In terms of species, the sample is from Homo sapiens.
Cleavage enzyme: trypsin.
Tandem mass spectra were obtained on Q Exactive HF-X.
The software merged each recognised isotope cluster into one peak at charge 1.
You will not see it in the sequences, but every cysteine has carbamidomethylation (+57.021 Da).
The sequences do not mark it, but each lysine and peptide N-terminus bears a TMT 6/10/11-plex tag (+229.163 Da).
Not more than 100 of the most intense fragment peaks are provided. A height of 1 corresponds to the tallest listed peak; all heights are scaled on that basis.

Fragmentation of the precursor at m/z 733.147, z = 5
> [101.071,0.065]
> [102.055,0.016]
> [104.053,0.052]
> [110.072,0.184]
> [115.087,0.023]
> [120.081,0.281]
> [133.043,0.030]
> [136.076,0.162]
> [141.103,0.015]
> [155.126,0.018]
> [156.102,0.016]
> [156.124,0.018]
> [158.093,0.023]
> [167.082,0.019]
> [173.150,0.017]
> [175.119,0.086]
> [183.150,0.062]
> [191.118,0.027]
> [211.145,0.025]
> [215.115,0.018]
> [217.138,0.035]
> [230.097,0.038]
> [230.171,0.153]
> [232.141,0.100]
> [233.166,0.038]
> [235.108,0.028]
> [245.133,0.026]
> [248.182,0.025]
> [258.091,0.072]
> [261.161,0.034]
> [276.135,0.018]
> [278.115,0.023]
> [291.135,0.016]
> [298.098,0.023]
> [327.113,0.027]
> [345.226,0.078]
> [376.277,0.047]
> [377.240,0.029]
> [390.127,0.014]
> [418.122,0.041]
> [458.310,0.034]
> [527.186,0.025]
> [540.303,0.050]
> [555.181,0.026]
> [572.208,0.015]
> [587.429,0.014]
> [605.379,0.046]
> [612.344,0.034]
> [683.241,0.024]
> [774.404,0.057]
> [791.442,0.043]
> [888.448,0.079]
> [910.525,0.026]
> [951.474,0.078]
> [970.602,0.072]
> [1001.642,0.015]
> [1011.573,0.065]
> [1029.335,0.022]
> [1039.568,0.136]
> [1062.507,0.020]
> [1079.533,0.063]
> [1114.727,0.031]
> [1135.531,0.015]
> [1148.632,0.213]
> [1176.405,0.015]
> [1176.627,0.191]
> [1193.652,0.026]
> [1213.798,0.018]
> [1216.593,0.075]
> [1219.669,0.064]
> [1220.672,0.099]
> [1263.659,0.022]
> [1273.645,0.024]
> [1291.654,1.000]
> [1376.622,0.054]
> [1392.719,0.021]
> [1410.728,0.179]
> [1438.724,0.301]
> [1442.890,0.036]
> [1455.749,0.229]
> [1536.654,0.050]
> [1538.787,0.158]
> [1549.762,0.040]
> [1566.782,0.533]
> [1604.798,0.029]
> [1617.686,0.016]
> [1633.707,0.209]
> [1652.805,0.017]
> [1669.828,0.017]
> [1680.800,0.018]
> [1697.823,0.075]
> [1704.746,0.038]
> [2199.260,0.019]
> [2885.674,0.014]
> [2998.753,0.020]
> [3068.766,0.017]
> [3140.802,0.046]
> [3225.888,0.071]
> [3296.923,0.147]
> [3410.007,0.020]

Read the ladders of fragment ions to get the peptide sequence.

Precursor m/z = 733.147, charge = 5+, neutral mass = 3660.699 Da.

y ions read from the C-terminal end; the starting point is water plus a proton (19.018):
y1 175.119: +156.101 = R
y2 232.141: +57.022 = G
y3 345.226: +113.085 = L/I
y4 458.310: +113.084 = L/I
y5 605.379: +147.069 = F
y ion 791.442: +186.063 = possibly W, or A + D, or E + G (order not shown)
y ion 951.474: +160.032 = C(+57.02)
y ion 1079.533: +128.059 = Q
y ion 1216.593: +137.060 = H
y ion 1376.622: +160.029 = C(+57.02)
y ion 1536.654: +160.032 = C(+57.02)
y ion 1633.707: +97.053 = P
y ion 1704.746: +71.039 = A
Going from the last y ion to the whole peptide (MH+): 1956.96 = a gap, left open

b series, reading in from the N-terminus, initial value a proton (1.007):
b1 587.429: +586.422 = K(+229.16) with the terminal +229.16
b3 910.525: +323.096 = possibly C(+57.02) + Y (order not shown)
b4 1039.568: +129.043 = E
b5 1176.627: +137.059 = H
b6 1291.654: +115.027 = D
b7 1438.724: +147.070 = F
b8 1566.782: +128.058 = Q
b9 1697.823: +131.041 = M

Across the two ladders, b 1697.823 to the complement of y 1704.746: 260.14 = possibly F + L/I (order not shown)

Combined: K(323.096 Da)EHDFQM(260.14 Da)APCCHQC(186.063 Da)FLLGR. These steps give only the mass of each gap. L = Leu or Ile.

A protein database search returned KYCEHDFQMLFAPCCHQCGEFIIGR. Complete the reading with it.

323.096 = YC[Carbamidomethyl] (calculated 323.094)
260.14 = LF (calculated 260.152)
186.063 = GE (calculated 186.064)
Its calculated mass is 3660.696 Da, and the precursor gives 3660.699.

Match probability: 0.99
Fragment ions: 1291.654 = b6 | 1566.782 = b8 | 1438.724 = b7 | 120.081 = immonium F | 1148.632 = a5 | 1633.707 = y13 | 1176.627 = b5 | 110.072 = immonium H | 1410.728 = a7 | 136.076 = immonium Y | 1538.787 = a8 | 230.171 = whole tag | 1039.568 = b4 | 232.141 = y2 | 175.119 = y1 | 951.474 = y8 | 345.226 = y3 | 1216.593 = y10 | 1697.823 = b9 | 258.091 = int(PC) | 101.071 = immonium Q | 1011.573 = a4 | 1079.533 = y9 | 1376.622 = y11 | 104.053 = immonium M | 1536.654 = y12 | 605.379 = y5 | 791.442 = y7 | 418.122 = int(PCC) | 1549.762 = b8-17 | 233.166 = int(LF-28) | 230.097 = int(PC-28) | 1704.746 = y14 | 217.138 = int(ML-28) | 261.161 = int(LF) | 458.310 = y4 | 133.043 = immonium C(cam) | 245.133 = int(ML) | 910.525 = b3 | 555.181 = int(PCCH) | 1273.645 = b6-18 | 683.241 = int(PCCHQ) | 298.098 = int(CH) | 158.093 = y1-17 | 1263.659 = a6 | 1062.507 = y9-17 | 276.135 = int(FQ) | 215.115 = y2-17 | 1680.800 = b9-17 | 1669.828 = a9 | 102.055 = immonium E | 587.429 = b1